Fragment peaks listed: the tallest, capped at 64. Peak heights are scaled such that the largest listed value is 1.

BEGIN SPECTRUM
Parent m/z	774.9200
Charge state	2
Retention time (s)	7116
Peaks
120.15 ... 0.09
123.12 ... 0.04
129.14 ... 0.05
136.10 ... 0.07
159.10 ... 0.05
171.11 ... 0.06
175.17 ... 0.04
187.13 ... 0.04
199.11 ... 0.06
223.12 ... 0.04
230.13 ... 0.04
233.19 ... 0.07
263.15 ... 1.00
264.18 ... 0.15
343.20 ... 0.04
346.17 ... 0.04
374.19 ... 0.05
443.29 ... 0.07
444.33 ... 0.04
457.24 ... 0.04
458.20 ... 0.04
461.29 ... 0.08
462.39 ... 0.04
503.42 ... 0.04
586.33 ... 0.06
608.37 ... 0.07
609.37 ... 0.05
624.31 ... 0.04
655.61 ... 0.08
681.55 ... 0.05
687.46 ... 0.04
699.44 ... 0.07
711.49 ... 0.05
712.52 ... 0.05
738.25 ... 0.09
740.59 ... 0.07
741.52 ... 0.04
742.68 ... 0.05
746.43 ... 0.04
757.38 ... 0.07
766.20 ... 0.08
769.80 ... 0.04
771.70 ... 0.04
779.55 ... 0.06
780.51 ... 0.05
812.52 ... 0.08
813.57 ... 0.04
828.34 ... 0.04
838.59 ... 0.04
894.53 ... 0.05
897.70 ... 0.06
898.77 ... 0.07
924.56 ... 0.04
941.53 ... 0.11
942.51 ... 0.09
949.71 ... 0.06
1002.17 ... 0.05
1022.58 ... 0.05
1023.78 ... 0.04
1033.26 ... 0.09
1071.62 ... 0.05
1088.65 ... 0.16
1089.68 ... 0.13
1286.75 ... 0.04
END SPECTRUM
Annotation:
| m/z | ion |
|---|---|
| 263.15 | y2 |
| 461.29 | y4 |
| 608.37 | y5 |
| 230.13 | b2 |
| 343.20 | b3 |
| 457.24 | b4 |
| 586.33 | b5 |
| 699.44 | b6 |
| 812.52 | b7 |
| 941.53 | b8 |
| 1088.65 | b9 |
| 1286.75 | b11 |
| 346.17 | y3-H2O |
| 443.29 | y4-H2O |
| 924.56 | b8-NH3 |
| 1071.62 | b9-NH3 |
| 120.15 | immonium F |
| 813.57 | b7 13C |
| 1089.68 | b9 13C |
What it could be:
- TKLNELLEFPTPF, 0.99
Modifications: none | Chemical formula: C74H113N15O21 | Monoisotopic mass: 1547.8235 Da | Error: +1.2 ppm | Bond coverage: 9 of 12 | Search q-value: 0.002 | Peptide ends: one end was not made by the enzyme | Residues the ladder does not order: T1-K2, P10-T11, P12-F13

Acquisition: Proteins were subjected to digestion with trypsin. The fragmentation method was HCD, and the measurements were made on Orbitrap Fusion. Fragments were measured at unit resolution, so match them within 0.5 m/z.